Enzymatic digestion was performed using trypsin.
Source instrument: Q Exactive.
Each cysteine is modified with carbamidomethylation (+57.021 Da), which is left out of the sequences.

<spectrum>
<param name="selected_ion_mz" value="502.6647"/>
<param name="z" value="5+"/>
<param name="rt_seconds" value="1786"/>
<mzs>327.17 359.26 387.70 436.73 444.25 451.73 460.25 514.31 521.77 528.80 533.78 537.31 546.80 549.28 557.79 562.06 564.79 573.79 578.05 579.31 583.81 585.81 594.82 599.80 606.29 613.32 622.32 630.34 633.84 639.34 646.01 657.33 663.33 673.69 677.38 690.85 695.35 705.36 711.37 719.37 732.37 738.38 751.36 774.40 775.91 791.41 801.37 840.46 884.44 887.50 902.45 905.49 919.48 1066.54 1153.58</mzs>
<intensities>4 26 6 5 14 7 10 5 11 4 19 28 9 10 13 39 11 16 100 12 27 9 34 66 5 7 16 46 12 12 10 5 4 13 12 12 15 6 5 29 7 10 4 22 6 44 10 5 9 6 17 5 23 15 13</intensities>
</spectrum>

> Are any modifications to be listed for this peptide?
Yes, it carries oxidation on M5.

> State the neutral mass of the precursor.
2508.287 Da, where the mass equals 5 times (m/z − 1.00728).

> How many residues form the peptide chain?
Residue count: 21.

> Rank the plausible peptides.
#1 ISPEM[+15.9949]KEKIGNLSFQNYRPNK: 0.99

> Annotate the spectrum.
387.70 -> y6-NH3++; 451.73 -> y7-NH3++; 460.25 -> y7++; 514.31 -> y4; 533.78 -> y8++; 613.32 -> b11-H2O++; 622.32 -> b11++; 633.84 -> y10++; 646.01 -> y16+++; 677.38 -> y5; 690.85 -> y11++; 719.37 -> y12++; 774.40 -> y6-NH3; 775.91 -> y13++; 791.41 -> y6; 902.45 -> y7-NH3; 919.48 -> y7; 1066.54 -> y8; 1153.58 -> y9

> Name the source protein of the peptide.
Cytochrome f (petA, P56771), residues 124 to 144; the same sequence is also encoded elsewhere (other genes: 1).

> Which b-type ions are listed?
b11.

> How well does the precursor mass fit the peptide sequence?
Calculated m/z 502.6632 implies an error of +3.0 ppm.